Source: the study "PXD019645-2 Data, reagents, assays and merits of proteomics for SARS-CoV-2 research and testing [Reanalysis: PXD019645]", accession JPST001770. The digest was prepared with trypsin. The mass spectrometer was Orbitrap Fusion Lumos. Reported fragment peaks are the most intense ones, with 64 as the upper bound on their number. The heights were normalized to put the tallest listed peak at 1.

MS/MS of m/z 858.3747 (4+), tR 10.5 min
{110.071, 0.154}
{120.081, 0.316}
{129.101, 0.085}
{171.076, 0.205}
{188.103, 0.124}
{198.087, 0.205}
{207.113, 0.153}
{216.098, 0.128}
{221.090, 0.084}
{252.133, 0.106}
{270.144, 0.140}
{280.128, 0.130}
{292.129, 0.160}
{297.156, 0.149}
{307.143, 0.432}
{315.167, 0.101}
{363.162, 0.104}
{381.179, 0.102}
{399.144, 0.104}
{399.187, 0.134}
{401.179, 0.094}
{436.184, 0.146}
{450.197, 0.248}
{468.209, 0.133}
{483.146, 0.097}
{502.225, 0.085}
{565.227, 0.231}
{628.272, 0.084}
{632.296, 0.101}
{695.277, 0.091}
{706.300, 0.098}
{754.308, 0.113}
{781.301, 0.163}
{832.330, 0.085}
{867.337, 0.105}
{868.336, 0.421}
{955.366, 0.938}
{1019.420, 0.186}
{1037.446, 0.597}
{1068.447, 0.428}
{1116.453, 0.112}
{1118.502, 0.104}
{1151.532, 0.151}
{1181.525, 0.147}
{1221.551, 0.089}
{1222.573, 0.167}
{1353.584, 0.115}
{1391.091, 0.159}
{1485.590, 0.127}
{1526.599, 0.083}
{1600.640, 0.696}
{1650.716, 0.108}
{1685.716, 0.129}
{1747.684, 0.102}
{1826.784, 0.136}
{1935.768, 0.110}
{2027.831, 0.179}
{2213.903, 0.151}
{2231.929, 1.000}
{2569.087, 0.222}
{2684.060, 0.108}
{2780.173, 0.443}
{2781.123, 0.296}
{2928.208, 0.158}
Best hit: QSVTSFPDADAFHHQVHDDDLLSSSEEEC(cam)K
Certainty: secure
Other candidates: -
Molecular formula: C144H212N40O56S | Share of listed intensity explained: 55% | Bond coverage: 17 of 29 | Residues the ladder does not order: Q1-S2, T4-S5, P7-D8, A9-H13, H14-V16, S25-E26, C29-K30
What each peak is: 110.071 (H immonium); 120.081 (F immonium); 129.101 (y1-H2O); 188.103 (a2); 198.087 (b2-H2O); 216.098 (b2); 297.156 (b3-H2O); 307.143 (y2); 315.167 (b3); 399.187 (b4-NH3); 436.184 (y3); 483.146 (int HDDD); 565.227 (y4); 632.296 (b6-H2O); 706.300 (y12^2); 781.301 (y6); 832.330 (y14^2); 868.336 (y7); 955.366 (y8); 1068.447 (y9); 1116.453 (b20-H2O^2); 1181.525 (y10); 1391.091 (y24^2); 1526.599 (y13); 1650.716 (b15-H2O); 2027.831 (y17); 2231.929 (b20-H2O); 2569.087 (y22); 2781.123 (y24); 2928.208 (y25)